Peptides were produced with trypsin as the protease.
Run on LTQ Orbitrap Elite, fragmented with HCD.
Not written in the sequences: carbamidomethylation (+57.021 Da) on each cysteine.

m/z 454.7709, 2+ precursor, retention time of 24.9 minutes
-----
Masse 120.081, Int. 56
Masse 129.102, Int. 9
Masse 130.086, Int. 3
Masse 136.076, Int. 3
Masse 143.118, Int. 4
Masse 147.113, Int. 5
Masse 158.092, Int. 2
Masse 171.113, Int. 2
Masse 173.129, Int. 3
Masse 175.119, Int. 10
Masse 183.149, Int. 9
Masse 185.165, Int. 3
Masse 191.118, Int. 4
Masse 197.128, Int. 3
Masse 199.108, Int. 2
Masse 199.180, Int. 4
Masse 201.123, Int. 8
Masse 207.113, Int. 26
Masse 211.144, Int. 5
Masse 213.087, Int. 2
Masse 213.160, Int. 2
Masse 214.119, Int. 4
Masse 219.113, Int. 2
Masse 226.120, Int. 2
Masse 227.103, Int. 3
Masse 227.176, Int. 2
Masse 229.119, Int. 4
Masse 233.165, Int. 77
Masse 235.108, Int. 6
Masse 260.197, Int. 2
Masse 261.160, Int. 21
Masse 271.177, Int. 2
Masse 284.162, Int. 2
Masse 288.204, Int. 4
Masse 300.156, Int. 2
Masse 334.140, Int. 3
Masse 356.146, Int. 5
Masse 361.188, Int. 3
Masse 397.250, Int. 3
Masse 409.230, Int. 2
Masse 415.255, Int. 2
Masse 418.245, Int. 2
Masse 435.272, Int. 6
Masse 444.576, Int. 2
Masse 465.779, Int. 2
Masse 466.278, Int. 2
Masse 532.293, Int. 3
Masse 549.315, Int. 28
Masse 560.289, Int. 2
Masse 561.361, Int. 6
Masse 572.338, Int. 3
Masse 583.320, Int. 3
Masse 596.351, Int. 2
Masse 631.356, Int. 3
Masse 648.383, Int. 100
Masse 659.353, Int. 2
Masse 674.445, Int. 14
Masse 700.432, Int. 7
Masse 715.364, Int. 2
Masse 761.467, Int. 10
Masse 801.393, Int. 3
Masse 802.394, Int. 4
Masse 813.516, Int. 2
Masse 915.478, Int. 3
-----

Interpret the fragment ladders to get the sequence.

For precursor m/z 454.7709 and charge 2+: neutral mass 907.527 Da.

y series from the C-terminal end, starting value H2O + H+ (19.018):
y1 175.119: +156.101 = R
y2 288.204: +113.085 = L/I
y3 435.272: +147.068 = F
y4 549.315: +114.043 = N
y5 648.383: +99.068 = V
y6 761.467: +113.084 = L/I
MH+ minus the last y ion: 147.07 = F

FIVNFLR matches; calculated mass 907.528 Da. Note that the steps do not separate L from I.

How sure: 0.99
Peak identities: immonium F at 120.081 | y1-NH3 at 158.092 | y1 at 175.119 | IV-CO internal at 185.165 | IV internal at 213.160 | VN internal at 214.119 | a2 at 233.165 | b2 at 261.160 | y2-NH3 at 271.177 | y2 at 288.204 | VNF internal at 361.188 | y3-NH3 at 418.245 | y3 at 435.272 | y4-NH3 at 532.293 | y4 at 549.315 | y5-NH3 at 631.356 | y5 at 648.383 | y6 at 761.467